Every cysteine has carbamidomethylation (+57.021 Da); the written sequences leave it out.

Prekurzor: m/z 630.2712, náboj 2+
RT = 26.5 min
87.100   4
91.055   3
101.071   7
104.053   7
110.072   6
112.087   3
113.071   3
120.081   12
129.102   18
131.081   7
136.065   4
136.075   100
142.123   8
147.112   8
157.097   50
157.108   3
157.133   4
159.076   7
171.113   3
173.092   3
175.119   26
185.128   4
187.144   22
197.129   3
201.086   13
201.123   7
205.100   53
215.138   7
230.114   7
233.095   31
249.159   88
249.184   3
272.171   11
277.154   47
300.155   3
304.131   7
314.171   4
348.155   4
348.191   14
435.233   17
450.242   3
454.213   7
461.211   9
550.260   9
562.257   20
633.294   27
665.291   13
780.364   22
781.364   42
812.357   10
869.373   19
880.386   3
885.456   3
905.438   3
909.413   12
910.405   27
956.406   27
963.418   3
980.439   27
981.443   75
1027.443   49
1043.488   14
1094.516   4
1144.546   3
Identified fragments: 175.119 y1 +R, 272.171 y2 +P, 435.233 y3 +Y, 550.260 y4 +D, 665.291 y5 +D, 812.357 y6 +F, 869.373 y7 +G, 956.406 y8 +S, 1027.443 y9 +A, 233.095 b2 +TM, 304.131 b3 +A, 157.108 y1-H2O, 205.100 a2, 104.053 M immonium, 112.087 R-NH3 immonium, 120.081 F immonium, 136.075 Y immonium
Candidate: TMASGFDDYPR (very high, 99%)
Elemental formula: C54H78N14O19S
Calculated monoisotopic mass: 1258.5288 Da
Precursor mass error: -0.8 ppm
Intensity explained: 37%
Backbone bonds with an ion: 9 of 10
Observed mass: 1258.528 Da

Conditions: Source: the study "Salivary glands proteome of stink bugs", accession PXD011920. Recorded for this sample: material: salivary glands (mature females); extract: soluble protein, trypsin digest. Peptides were generated by digestion with trypsin. Tandem mass spectra were obtained on Q Exactive Plus.